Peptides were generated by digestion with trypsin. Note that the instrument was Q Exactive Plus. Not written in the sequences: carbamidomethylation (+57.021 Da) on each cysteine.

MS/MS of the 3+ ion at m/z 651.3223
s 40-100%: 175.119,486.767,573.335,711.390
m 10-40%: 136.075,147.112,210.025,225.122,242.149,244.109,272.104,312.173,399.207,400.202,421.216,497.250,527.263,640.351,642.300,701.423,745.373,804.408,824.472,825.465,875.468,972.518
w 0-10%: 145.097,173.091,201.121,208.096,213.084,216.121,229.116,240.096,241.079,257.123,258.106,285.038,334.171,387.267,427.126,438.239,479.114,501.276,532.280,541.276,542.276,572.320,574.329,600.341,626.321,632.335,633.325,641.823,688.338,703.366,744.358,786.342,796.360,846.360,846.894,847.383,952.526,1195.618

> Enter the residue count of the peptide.
The peptide has 16 residues.

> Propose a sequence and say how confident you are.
{"LQQEEEDQQLALQSHR": "99%"}

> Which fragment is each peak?
711.390 (y6), 175.119 (y1), 640.351 (y5), 824.472 (y7), 242.149 (b2), 527.263 (y4), 399.207 (y3), 225.122 (b2-NH3), 312.173 (y2), 952.526 (y8), 846.894 (y14-H2O 2+), 847.383 (y14-NH3 2+), 532.280 (y9-NH3 2+), 1195.618 (y10)

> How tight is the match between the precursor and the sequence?
Using the theoretical m/z of 651.3205, one obtains an error of +2.8 ppm.

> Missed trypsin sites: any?
The peptide contains none.

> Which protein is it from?
E3 ubiquitin-protein ligase RNF169 (Rnf169, E9Q7F2), residues 649 to 664.